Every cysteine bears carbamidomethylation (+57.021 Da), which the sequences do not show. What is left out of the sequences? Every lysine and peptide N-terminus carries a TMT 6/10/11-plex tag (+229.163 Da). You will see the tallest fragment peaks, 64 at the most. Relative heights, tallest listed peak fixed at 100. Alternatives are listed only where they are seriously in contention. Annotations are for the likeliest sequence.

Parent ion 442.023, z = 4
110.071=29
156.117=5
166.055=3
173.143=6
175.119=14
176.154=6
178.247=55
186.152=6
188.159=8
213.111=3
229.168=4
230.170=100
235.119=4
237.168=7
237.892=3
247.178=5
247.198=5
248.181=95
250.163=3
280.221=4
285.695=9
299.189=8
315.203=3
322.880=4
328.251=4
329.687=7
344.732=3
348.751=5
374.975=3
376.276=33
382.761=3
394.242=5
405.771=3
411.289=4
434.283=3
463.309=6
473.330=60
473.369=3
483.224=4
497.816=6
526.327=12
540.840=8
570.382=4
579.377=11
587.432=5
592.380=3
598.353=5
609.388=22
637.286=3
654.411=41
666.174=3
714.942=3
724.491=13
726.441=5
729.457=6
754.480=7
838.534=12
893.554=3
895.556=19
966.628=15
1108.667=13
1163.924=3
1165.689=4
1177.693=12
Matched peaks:
- imm(H), 110.071
- intact tag, 230.170
- y2^2, 237.168
- y3^2, 285.695
- b4^3, 299.189
- y1, 376.276
- y2, 473.330
- b5^2, 497.816
- b6^2, 526.327
- y3, 570.382
- b1, 587.432
- b8^2, 598.353
- b2, 724.491
- b3, 838.534
- b4, 895.556
- b7, 1108.667
- b8-H2O, 1177.693
Likeliest peptide: KHNGVGGSPPK, 99%
PTMs: only the fixed ones | Molecular formula: C70[13C]12H136N19[15N]3O20 | Explained intensity: 45% | Bonds covered: 10 of 10 | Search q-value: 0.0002 | Protein: Paired amphipathic helix protein Sin3a (SIN3A, Q96ST3) | Position in protein: 853-863 | Taxon: Homo sapiens | Measured neutral mass: 1764.063 Da | Order not fixed by the main ion series: none

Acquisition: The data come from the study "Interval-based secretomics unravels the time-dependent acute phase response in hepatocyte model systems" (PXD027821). Species: Homo sapiens. Experimental condition: material: secretome (cell culture supernatant). Enzyme: trypsin. Analysis was carried out on Q Exactive.